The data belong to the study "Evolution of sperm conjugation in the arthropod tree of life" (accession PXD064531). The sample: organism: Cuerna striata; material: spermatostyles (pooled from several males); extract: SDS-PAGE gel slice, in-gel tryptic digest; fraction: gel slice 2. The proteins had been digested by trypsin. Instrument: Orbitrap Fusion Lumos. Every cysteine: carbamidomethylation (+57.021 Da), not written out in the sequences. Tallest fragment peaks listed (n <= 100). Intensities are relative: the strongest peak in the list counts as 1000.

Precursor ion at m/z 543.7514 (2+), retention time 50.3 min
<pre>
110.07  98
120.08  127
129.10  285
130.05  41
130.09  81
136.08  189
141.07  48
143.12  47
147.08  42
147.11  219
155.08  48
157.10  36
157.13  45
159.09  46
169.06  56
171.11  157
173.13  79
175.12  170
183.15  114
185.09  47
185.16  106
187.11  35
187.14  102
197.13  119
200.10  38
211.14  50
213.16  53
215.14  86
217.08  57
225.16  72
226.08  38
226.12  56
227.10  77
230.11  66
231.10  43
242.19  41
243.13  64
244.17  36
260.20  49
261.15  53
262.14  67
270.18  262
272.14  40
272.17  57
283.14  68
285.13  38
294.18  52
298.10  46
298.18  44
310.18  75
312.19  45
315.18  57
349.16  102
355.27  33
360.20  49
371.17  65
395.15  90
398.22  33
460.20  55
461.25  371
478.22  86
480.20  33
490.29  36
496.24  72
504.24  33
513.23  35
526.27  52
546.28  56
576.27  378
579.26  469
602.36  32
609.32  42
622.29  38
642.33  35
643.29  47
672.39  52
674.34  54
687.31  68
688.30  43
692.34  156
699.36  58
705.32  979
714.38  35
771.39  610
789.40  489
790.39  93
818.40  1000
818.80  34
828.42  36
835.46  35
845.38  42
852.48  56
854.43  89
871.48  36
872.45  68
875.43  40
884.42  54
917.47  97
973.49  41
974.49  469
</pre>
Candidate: (-17.03)-QGEPLTESDK - 99%
Mods: cyclisation to pyroglutamate on the N-terminus | Calculated mass: 1085.4877 Da | Error: +0.5 ppm | Matched intensity: 27% | Bonds covered: 7 of 9 | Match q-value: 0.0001 | Protein: Uncharacterized protein (g.18179, A0A1B6FYU9) | Location: 392-401 | Precursor neutral mass: 1085.488 Da
Peaks accounted for:
129.10	y1-H2O
130.09	y1-NH3
141.07	a2
147.11	y1
169.06	b2
262.14	y2
294.18	internal PLT-H2O
298.10	b3
312.19	internal PLT
395.15	b4
460.20	y4-H2O
478.22	y4
579.26	y5
643.29	internal PLTESD
674.34	y6-H2O
692.34	y6
771.39	y7-H2O
789.40	y7
Probably co-isolated: LGVIEDTANR, 2+, precursor 544.29. Ions: b2 171.11, y1 175.12, b3 270.18, y3 360.20, y4 461.25, y5 576.27, y6 705.32, y7 818.40, y8 917.47, y9 974.49